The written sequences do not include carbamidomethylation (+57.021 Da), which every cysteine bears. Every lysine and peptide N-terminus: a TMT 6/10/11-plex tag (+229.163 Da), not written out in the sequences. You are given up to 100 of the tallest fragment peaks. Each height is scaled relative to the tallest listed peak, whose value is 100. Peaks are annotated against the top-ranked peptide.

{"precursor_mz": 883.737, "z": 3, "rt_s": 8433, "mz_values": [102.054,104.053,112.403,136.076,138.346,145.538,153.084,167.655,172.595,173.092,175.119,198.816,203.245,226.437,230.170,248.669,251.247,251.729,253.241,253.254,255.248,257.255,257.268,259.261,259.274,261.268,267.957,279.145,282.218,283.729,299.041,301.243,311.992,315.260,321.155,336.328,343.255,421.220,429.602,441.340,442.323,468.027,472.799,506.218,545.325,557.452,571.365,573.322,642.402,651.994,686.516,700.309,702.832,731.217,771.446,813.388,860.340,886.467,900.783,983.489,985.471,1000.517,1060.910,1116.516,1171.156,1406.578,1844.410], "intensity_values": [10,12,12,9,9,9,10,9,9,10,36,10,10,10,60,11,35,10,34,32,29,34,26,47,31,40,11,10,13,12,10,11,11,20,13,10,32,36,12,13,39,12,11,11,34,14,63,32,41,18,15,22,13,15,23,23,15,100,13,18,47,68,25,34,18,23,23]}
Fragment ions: 102.054 -> E immonium; 104.053 -> M immonium; 136.076 -> Y immonium; 173.092 -> internal TA; 175.119 -> y1; 230.170 -> tag ion; 315.260 -> a1; 321.155 -> y2-17; 343.255 -> b1; 421.220 -> y3-18; 442.323 -> b2; 571.365 -> b3; 642.402 -> b4; 700.309 -> y5; 771.446 -> b5; 813.388 -> y6; 886.467 -> b6; 983.489 -> b7-17; 985.471 -> y8; 1000.517 -> b7; 1116.516 -> y9
First choice: LVEAEDNMNCQMTAITCTYR 99%
Elemental formula: C105[13C]4H178N29[15N]O38S4
Calculated mass: 2648.1906 Da
Matched intensity: 47%
Bonds covered: 12 of 19

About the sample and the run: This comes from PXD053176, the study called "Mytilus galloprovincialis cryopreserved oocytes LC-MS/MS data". Organism: Mytilus galloprovincialis. Conditions of this sample: material: oocytes; multiplexed conditions: seawater control, DMSO 1.5 M, ethylene glycol 1.5 M, each cryoprotectant with flash freezing or monitored slow freezing; fraction: 3. Proteins were proteolysed with trypsin. Spectra from LTQ Orbitrap Elite.